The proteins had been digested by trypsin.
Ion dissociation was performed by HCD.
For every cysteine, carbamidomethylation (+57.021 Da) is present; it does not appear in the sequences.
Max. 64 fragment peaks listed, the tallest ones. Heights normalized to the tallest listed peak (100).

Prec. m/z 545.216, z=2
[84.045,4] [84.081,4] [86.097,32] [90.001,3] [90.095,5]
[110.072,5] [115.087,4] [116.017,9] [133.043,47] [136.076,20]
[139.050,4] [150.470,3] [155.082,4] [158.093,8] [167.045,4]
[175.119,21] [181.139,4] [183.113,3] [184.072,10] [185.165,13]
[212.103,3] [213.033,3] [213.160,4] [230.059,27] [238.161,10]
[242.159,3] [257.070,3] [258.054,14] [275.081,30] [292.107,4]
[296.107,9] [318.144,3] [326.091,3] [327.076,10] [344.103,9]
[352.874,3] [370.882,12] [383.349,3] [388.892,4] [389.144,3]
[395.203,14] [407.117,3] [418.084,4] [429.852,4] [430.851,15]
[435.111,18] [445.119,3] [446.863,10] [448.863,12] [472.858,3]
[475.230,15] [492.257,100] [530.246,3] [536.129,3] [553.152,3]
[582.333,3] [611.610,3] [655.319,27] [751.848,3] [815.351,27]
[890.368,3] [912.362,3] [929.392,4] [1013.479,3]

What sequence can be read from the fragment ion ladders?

Precursor m/z 545.216, charge 2+, neutral mass 1088.417 Da.

Reading from the C-terminal end, the y series starts at water plus a proton (19.018):
y1 175.119: +156.101 = R
y3 395.203: +220.084 = perhaps G + Y (order unknown)
y4 492.257: +97.054 = P
y5 655.319: +163.062 = Y
y6 815.351: +160.032 = C(+57.02)
y7 929.392: +114.041 = N
Last y ion to whole peptide (MH+): 160.03 = C(+57.02)

Stepping through the b ions from the N-terminus, beginning from a proton (1.007):
b2 275.081: +274.074 = perhaps C(+57.02) + N (order unknown)
b3 435.111: +160.030 = C(+57.02)

Sequence with mass gaps: CNCYP[220.084 Da]R.

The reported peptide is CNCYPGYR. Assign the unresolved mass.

- GY: calculated 220.085, observed 220.084
Calculated mass 1088.417 Da; observed 1088.417 Da.

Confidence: 99%
Peak assignments: a1 at 133.043, imm Y at 136.076, PG internal at 155.082, y1-NH3 at 158.093, y1 at 175.119, b2-H2O at 257.070, b2-NH3 at 258.054, b2 at 275.081, YPG internal at 318.144, y3 at 395.203, a3 at 407.117, b3-NH3 at 418.084, b3 at 435.111, y4-NH3 at 475.230, y4 at 492.257, y5 at 655.319, y6 at 815.351, y7-NH3 at 912.362, y7 at 929.392